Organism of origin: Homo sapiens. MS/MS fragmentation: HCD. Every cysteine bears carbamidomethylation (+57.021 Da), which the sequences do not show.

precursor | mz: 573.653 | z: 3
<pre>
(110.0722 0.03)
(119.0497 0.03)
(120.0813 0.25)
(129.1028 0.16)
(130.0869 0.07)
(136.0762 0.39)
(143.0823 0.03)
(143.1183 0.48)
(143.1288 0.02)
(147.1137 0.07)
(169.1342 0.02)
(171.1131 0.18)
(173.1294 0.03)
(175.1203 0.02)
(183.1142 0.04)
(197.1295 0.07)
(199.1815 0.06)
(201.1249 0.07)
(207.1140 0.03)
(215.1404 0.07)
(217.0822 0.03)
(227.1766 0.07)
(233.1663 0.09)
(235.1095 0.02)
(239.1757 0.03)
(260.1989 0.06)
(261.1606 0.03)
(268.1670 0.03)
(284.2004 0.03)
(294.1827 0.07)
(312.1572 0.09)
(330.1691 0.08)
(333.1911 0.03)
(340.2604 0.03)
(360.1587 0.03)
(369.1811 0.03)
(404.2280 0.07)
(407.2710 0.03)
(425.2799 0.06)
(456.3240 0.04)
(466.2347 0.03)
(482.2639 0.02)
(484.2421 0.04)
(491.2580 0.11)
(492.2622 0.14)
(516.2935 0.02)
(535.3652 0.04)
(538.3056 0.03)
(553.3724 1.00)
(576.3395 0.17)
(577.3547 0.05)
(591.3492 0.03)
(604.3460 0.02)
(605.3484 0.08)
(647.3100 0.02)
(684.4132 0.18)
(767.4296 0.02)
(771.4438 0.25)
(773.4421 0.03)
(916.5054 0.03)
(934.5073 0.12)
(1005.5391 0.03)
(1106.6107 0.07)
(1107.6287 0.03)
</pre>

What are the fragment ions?
147.1137 [y1 +K], 260.1989 [y2 +I], 456.3240 [y4 +PV], 553.3724 [y5 +P], 684.4132 [y6 +M], 771.4438 [y7 +S], 934.5073 [y8 +Y], 1005.5391 [y9 +A], 1106.6107 [y10 +T], 171.1131 [b2 +GI], 284.2004 [b3 +L], 129.1028 [y1-H2O], 130.0869 [y1-NH3], 916.5054 [y8-H2O], 482.2639 [b5-H2O], 767.4296 [b8-H2O], 143.1183 [a2], 169.1342 [internal-PV-CO], 173.1294 [internal-LS-CO], 183.1142 [internal-LS-H2O], 197.1295 [internal-PV], 199.1815 [internal-IL-CO], 201.1249 [internal-LS], 207.1140 [internal-AY-CO], 215.1404 [internal-IT], 217.0822 [internal-SE], 227.1766 [internal-IL], 235.1095 [internal-AY], 294.1827 [internal-PPV], 312.1572 [internal-LSE-H2O], 330.1691 [internal-LSE], 136.0762 [imm Y]

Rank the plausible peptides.
GILSEITAYSMPPVIK, very high